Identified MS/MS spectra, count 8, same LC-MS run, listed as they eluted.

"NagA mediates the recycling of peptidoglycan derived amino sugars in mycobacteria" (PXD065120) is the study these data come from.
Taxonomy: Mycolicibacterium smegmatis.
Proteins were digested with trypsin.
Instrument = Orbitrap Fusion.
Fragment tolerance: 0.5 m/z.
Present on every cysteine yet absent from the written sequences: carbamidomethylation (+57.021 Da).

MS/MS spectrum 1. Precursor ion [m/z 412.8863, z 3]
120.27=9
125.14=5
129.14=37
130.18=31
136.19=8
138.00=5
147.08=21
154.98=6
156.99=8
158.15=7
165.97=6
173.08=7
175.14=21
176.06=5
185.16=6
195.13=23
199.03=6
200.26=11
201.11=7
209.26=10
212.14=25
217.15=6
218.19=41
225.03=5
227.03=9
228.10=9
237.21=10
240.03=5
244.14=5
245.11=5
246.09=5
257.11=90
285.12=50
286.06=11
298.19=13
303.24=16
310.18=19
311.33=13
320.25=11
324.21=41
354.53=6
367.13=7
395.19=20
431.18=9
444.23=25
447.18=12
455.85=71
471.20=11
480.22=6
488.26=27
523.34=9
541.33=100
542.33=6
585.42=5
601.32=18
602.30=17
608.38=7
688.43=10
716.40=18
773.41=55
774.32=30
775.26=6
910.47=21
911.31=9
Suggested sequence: VGAVHGDLGQGAR
Confidence in the match: 99%
Bonds covered: 10 of 12
Labelled peaks:
120.27=9 "?"
125.14=5 "?"
129.14=37 "a2"
130.18=31 "?"
136.19=8 "?"
138.00=5 "?"
147.08=21 "?"
154.98=6 "?"
156.99=8 "?"
158.15=7 "?"
165.97=6 "?"
173.08=7 "?"
175.14=21 "y1"
176.06=5 "?"
185.16=6 "?"
195.13=23 "?"
199.03=6 "?"
200.26=11 "a3"
201.11=7 "?"
209.26=10 "?"
212.14=25 "?"
217.15=6 "?"
218.19=41 "?"
225.03=5 "?"
227.03=9 "?"
228.10=9 "b3"
237.21=10 "?"
240.03=5 "?"
244.14=5 "?"
245.11=5 "?"
246.09=5 "y2"
257.11=90 "?"
285.12=50 "y3-H2O"
286.06=11 "?"
298.19=13 "?"
303.24=16 "y3"
310.18=19 "?"
311.33=13 "?"
320.25=11 "?"
324.21=41 "?"
354.53=6 "?"
367.13=7 "?"
395.19=20 "?"
431.18=9 "y4"
444.23=25 "?"
447.18=12 "?"
455.85=71 "y9^2+"
471.20=11 "y5-NH3"
480.22=6 "?"
488.26=27 "y5"
523.34=9 "?"
541.33=100 "?"
542.33=6 "?"
585.42=5 "?"
601.32=18 "y6"
602.30=17 "?"
608.38=7 "?"
688.43=10 "?"
716.40=18 "y7"
773.41=55 "y8"
774.32=30 "y8 isotope"
775.26=6 "?"
910.47=21 "y9"
911.31=9 "y9 isotope"

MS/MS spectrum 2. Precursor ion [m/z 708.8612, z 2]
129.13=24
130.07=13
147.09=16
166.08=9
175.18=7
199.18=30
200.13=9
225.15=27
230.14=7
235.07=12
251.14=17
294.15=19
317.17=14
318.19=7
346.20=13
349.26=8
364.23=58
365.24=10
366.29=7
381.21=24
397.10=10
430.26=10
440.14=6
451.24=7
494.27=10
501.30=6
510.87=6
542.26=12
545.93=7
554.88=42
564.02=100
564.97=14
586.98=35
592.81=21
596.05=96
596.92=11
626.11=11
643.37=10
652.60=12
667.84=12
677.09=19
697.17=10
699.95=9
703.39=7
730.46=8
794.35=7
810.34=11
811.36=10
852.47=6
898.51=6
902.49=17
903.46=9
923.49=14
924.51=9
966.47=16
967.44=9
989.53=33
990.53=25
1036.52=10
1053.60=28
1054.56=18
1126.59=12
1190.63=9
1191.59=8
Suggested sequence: IIHSGDTQALSM(ox)K
Confidence in the match: 99%
Bonds covered: 10 of 12
Source protein: Uncharacterized protein (MSMEI_0076, I7FCE3)
Labelled peaks:
129.13=24 "y1-H2O"
130.07=13 "?"
147.09=16 "y1"
166.08=9 "?"
175.18=7 "?"
199.18=30 "a2"
200.13=9 "?"
225.15=27 "?"
230.14=7 "?"
235.07=12 "?"
251.14=17 "?"
294.15=19 "y2"
317.17=14 "?"
318.19=7 "?"
346.20=13 "b3-H2O"
349.26=8 "?"
364.23=58 "b3"
365.24=10 "b3 isotope"
366.29=7 "?"
381.21=24 "y3"
397.10=10 "?"
430.26=10 "?"
440.14=6 "?"
451.24=7 "b4"
494.27=10 "y4"
501.30=6 "?"
510.87=6 "?"
542.26=12 "?"
545.93=7 "?"
554.88=42 "?"
564.02=100 "?"
564.97=14 "?"
586.98=35 "y11-H2O^2+"
592.81=21 "?"
596.05=96 "y11^2+"
596.92=11 "?"
626.11=11 "?"
643.37=10 "?"
652.60=12 "y12^2+"
667.84=12 "?"
677.09=19 "?"
697.17=10 "?"
699.95=9 "parent-H2O^2+"
703.39=7 "?"
730.46=8 "?"
794.35=7 "y7"
810.34=11 "?"
811.36=10 "?"
852.47=6 "b8"
898.51=6 "?"
902.49=17 "?"
903.46=9 "?"
923.49=14 "b9"
924.51=9 "b9 isotope"
966.47=16 "y9"
967.44=9 "y9 isotope"
989.53=33 "?"
990.53=25 "?"
1036.52=10 "b10"
1053.60=28 "y10"
1054.56=18 "y10 isotope"
1126.59=12 "?"
1190.63=9 "y11"
1191.59=8 "y11 isotope"

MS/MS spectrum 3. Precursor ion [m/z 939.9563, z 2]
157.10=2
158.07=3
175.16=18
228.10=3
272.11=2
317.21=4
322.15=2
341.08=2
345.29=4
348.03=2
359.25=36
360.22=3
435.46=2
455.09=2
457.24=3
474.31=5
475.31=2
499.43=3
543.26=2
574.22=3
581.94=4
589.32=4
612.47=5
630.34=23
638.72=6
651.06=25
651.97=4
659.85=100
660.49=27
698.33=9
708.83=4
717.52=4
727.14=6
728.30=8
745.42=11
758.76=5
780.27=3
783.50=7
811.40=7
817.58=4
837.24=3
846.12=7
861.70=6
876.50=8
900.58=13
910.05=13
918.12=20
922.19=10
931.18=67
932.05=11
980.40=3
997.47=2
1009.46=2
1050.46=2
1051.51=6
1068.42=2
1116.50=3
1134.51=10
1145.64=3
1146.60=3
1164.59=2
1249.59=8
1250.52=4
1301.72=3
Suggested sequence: TSGVTDHLAHDDRDALR
Confidence in the match: 99%
Bonds covered: 13 of 16
Source protein: Carboxyl transferase domain protein (MSMEG_4717, A0R1D9)
Labelled peaks:
157.10=2 "y1-H2O"
158.07=3 "y1-NH3"
175.16=18 "y1"
228.10=3 "b3-H2O"
272.11=2 "?"
317.21=4 "a4"
322.15=2 "?"
341.08=2 "?"
345.29=4 "b4"
348.03=2 "?"
359.25=36 "y3"
360.22=3 "y3 isotope"
435.46=2 "?"
455.09=2 "?"
457.24=3 "y4-NH3"
474.31=5 "y4"
475.31=2 "y4 isotope"
499.43=3 "y8^2+"
543.26=2 "b6-H2O"
574.22=3 "?"
581.94=4 "?"
589.32=4 "?"
612.47=5 "?"
630.34=23 "y5"
638.72=6 "?"
651.06=25 "y11-H2O^2+"
651.97=4 "?"
659.85=100 "y11^2+"
660.49=27 "?"
698.33=9 "b7"
708.83=4 "?"
717.52=4 "y12^2+"
727.14=6 "?"
728.30=8 "y6-NH3"
745.42=11 "y6"
758.76=5 "?"
780.27=3 "?"
783.50=7 "?"
811.40=7 "b8"
817.58=4 "y14^2+"
837.24=3 "?"
846.12=7 "y15^2+"
861.70=6 "?"
876.50=8 "?"
900.58=13 "?"
910.05=13 "?"
918.12=20 "?"
922.19=10 "?"
931.18=67 "parent-H2O^2+"
932.05=11 "?"
980.40=3 "y8-NH3"
997.47=2 "y8"
1009.46=2 "?"
1050.46=2 "y9-H2O"
1051.51=6 "y9-NH3"
1068.42=2 "?"
1116.50=3 "b11-H2O"
1134.51=10 "b11"
1145.64=3 "?"
1146.60=3 "?"
1164.59=2 "y10-NH3"
1249.59=8 "b12"
1250.52=4 "b12 isotope"
1301.72=3 "y11-NH3"

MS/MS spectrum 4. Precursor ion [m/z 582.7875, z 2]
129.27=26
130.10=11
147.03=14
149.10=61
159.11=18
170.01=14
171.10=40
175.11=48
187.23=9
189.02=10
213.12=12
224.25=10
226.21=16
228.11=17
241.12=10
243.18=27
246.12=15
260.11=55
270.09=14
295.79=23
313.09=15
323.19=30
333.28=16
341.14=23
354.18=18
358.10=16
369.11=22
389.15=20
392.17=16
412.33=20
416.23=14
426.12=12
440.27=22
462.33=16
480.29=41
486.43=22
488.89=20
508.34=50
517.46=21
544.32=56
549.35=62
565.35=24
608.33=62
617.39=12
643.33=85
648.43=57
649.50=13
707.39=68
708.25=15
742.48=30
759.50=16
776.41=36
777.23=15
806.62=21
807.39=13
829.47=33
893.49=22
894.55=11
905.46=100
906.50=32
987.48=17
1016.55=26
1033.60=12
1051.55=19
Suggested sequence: MQEQVSSSLR
Confidence in the match: 99%
Bonds covered: 7 of 9
Source protein: 35 kDa protein (MSMEG_2695, A0QVU2)
Labelled peaks:
129.27=26 "?"
130.10=11 "?"
147.03=14 "?"
149.10=61 "?"
159.11=18 "?"
170.01=14 "?"
171.10=40 "?"
175.11=48 "y1"
187.23=9 "?"
189.02=10 "?"
213.12=12 "?"
224.25=10 "?"
226.21=16 "?"
228.11=17 "?"
241.12=10 "?"
243.18=27 "b2-NH3"
246.12=15 "?"
260.11=55 "b2"
270.09=14 "y2-H2O"
295.79=23 "?"
313.09=15 "?"
323.19=30 "?"
333.28=16 "?"
341.14=23 "?"
354.18=18 "?"
358.10=16 "?"
369.11=22 "?"
389.15=20 "b3"
392.17=16 "?"
412.33=20 "?"
416.23=14 "?"
426.12=12 "?"
440.27=22 "?"
462.33=16 "y4"
480.29=41 "?"
486.43=22 "?"
488.89=20 "?"
508.34=50 "?"
517.46=21 "y9^2+"
544.32=56 "?"
549.35=62 "y5"
565.35=24 "?"
608.33=62 "?"
617.39=12 "?"
643.33=85 "?"
648.43=57 "y6"
649.50=13 "y6 isotope"
707.39=68 "?"
708.25=15 "?"
742.48=30 "?"
759.50=16 "?"
776.41=36 "y7"
777.23=15 "y7 isotope"
806.62=21 "?"
807.39=13 "?"
829.47=33 "?"
893.49=22 "?"
894.55=11 "?"
905.46=100 "y8"
906.50=32 "y8 isotope"
987.48=17 "?"
1016.55=26 "?"
1033.60=12 "y9"
1051.55=19 "?"

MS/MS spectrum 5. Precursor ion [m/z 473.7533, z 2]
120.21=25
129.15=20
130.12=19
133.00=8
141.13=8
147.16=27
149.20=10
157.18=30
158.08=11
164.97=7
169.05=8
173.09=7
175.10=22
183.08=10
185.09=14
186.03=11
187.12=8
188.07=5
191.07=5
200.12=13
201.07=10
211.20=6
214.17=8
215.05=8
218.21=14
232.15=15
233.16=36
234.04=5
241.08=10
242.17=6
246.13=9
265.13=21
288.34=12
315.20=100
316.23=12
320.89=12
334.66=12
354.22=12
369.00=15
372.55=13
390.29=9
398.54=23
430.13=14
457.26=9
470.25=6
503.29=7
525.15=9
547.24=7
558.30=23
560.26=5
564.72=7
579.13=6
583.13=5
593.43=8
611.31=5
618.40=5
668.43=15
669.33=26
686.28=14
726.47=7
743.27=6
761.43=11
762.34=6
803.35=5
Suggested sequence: LFQGADPAK
Confidence in the match: 99%
Bonds covered: 6 of 8
Source protein: Acetoacetyl-CoA synthase (MSMEG_6024, A0R511)
Labelled peaks:
120.21=25 "immonium F"
129.15=20 "y1-H2O"
130.12=19 "?"
133.00=8 "?"
141.13=8 "?"
147.16=27 "y1"
149.20=10 "?"
157.18=30 "?"
158.08=11 "?"
164.97=7 "?"
169.05=8 "?"
173.09=7 "?"
175.10=22 "?"
183.08=10 "?"
185.09=14 "?"
186.03=11 "?"
187.12=8 "?"
188.07=5 "?"
191.07=5 "?"
200.12=13 "y2-H2O"
201.07=10 "?"
211.20=6 "?"
214.17=8 "?"
215.05=8 "?"
218.21=14 "y2"
232.15=15 "?"
233.16=36 "a2"
234.04=5 "?"
241.08=10 "?"
242.17=6 "?"
246.13=9 "?"
265.13=21 "?"
288.34=12 "?"
315.20=100 "y3"
316.23=12 "?"
320.89=12 "?"
334.66=12 "?"
354.22=12 "?"
369.00=15 "?"
372.55=13 "?"
390.29=9 "?"
398.54=23 "?"
430.13=14 "y4"
457.26=9 "?"
470.25=6 "?"
503.29=7 "?"
525.15=9 "?"
547.24=7 "?"
558.30=23 "y6"
560.26=5 "?"
564.72=7 "?"
579.13=6 "?"
583.13=5 "?"
593.43=8 "?"
611.31=5 "?"
618.40=5 "?"
668.43=15 "?"
669.33=26 "y7-NH3"
686.28=14 "y7"
726.47=7 "?"
743.27=6 "?"
761.43=11 "?"
762.34=6 "?"
803.35=5 "?"

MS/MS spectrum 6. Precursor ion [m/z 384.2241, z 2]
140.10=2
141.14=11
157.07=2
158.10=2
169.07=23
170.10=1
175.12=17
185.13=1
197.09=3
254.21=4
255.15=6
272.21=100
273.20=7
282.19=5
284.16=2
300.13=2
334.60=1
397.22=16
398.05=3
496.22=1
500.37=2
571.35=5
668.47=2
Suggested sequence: VPALDPR
Confidence in the match: 99%
Bonds covered: 4 of 6
Source protein: Beta-ketoadipyl CoA thiolase (MSMEG_5273, A0R2Y1)
Labelled peaks:
140.10=2 "?"
141.14=11 "?"
157.07=2 "?"
158.10=2 "?"
169.07=23 "a2"
170.10=1 "?"
175.12=17 "y1"
185.13=1 "?"
197.09=3 "b2"
254.21=4 "y2-H2O"
255.15=6 "y2-NH3"
272.21=100 "y2"
273.20=7 "?"
282.19=5 "?"
284.16=2 "?"
300.13=2 "?"
334.60=1 "?"
397.22=16 "?"
398.05=3 "?"
496.22=1 "?"
500.37=2 "?"
571.35=5 "y5"
668.47=2 "y6"

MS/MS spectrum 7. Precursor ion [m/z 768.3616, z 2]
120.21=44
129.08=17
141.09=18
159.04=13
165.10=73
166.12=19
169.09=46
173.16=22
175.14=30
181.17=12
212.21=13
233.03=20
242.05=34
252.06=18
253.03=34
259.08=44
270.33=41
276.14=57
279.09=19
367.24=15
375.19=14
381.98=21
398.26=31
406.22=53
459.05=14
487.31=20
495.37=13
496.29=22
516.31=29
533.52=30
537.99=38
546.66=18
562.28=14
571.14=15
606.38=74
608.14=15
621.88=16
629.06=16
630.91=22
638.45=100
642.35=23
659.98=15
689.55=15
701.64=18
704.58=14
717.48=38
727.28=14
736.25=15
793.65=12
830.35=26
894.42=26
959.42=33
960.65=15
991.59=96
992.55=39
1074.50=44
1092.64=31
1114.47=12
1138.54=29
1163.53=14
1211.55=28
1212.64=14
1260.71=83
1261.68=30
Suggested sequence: FIHDELM(ox)LDGSSR
Confidence in the match: 90%
Bonds covered: 5 of 12
Labelled peaks:
120.21=44 "?"
129.08=17 "?"
141.09=18 "?"
159.04=13 "?"
165.10=73 "?"
166.12=19 "?"
169.09=46 "?"
173.16=22 "?"
175.14=30 "y1"
181.17=12 "?"
212.21=13 "?"
233.03=20 "a2"
242.05=34 "?"
252.06=18 "?"
253.03=34 "?"
259.08=44 "?"
270.33=41 "?"
276.14=57 "?"
279.09=19 "?"
367.24=15 "?"
375.19=14 "?"
381.98=21 "?"
398.26=31 "b3"
406.22=53 "y4"
459.05=14 "?"
487.31=20 "?"
495.37=13 "b4-H2O"
496.29=22 "?"
516.31=29 "?"
533.52=30 "?"
537.99=38 "?"
546.66=18 "?"
562.28=14 "?"
571.14=15 "?"
606.38=74 "?"
608.14=15 "?"
621.88=16 "?"
629.06=16 "?"
630.91=22 "?"
638.45=100 "y11^2+"
642.35=23 "b5"
659.98=15 "?"
689.55=15 "?"
701.64=18 "?"
704.58=14 "?"
717.48=38 "?"
727.28=14 "?"
736.25=15 "?"
793.65=12 "?"
830.35=26 "?"
894.42=26 "y8"
959.42=33 "?"
960.65=15 "?"
991.59=96 "?"
992.55=39 "?"
1074.50=44 "?"
1092.64=31 "?"
1114.47=12 "?"
1138.54=29 "y10"
1163.53=14 "?"
1211.55=28 "?"
1212.64=14 "?"
1260.71=83 "?"
1261.68=30 "?"

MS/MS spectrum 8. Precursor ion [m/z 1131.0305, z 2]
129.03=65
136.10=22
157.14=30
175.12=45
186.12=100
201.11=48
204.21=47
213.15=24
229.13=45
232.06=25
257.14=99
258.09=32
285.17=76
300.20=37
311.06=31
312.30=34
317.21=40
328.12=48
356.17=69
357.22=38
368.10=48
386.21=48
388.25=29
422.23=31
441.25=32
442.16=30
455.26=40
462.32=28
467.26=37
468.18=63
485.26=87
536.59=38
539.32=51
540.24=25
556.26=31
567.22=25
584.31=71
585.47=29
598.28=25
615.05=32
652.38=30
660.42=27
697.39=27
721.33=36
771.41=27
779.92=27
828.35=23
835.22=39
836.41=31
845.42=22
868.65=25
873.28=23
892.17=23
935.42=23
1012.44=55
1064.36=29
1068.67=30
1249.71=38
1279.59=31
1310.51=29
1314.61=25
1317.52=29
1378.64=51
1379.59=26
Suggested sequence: VEAGQVIADGPCTQNGEM(ox)ALGK
Confidence in the match: 99%
Bonds covered: 11 of 21
Source protein: DNA-directed RNA polymerase subunit beta (rpoB, P60281)
Labelled peaks:
129.03=65 "y1-H2O"
136.10=22 "?"
157.14=30 "?"
175.12=45 "?"
186.12=100 "y2-H2O"
201.11=48 "a2"
204.21=47 "y2"
213.15=24 "?"
229.13=45 "b2"
232.06=25 "?"
257.14=99 "?"
258.09=32 "?"
285.17=76 "?"
300.20=37 "b3"
311.06=31 "?"
312.30=34 "?"
317.21=40 "y3"
328.12=48 "?"
356.17=69 "?"
357.22=38 "?"
368.10=48 "?"
386.21=48 "?"
388.25=29 "y4"
422.23=31 "?"
441.25=32 "?"
442.16=30 "?"
455.26=40 "?"
462.32=28 "?"
467.26=37 "b5-H2O"
468.18=63 "b5-NH3"
485.26=87 "b5"
536.59=38 "?"
539.32=51 "?"
540.24=25 "?"
556.26=31 "?"
567.22=25 "b6-NH3"
584.31=71 "b6"
585.47=29 "b6 isotope"
598.28=25 "?"
615.05=32 "?"
652.38=30 "?"
660.42=27 "?"
697.39=27 "b7"
721.33=36 "y7"
771.41=27 "?"
779.92=27 "?"
828.35=23 "?"
835.22=39 "?"
836.41=31 "?"
845.42=22 "?"
868.65=25 "?"
873.28=23 "?"
892.17=23 "?"
935.42=23 "?"
1012.44=55 "?"
1064.36=29 "y10"
1068.67=30 "?"
1249.71=38 "?"
1279.59=31 "?"
1310.51=29 "?"
1314.61=25 "?"
1317.52=29 "?"
1378.64=51 "y13"
1379.59=26 "y13 isotope"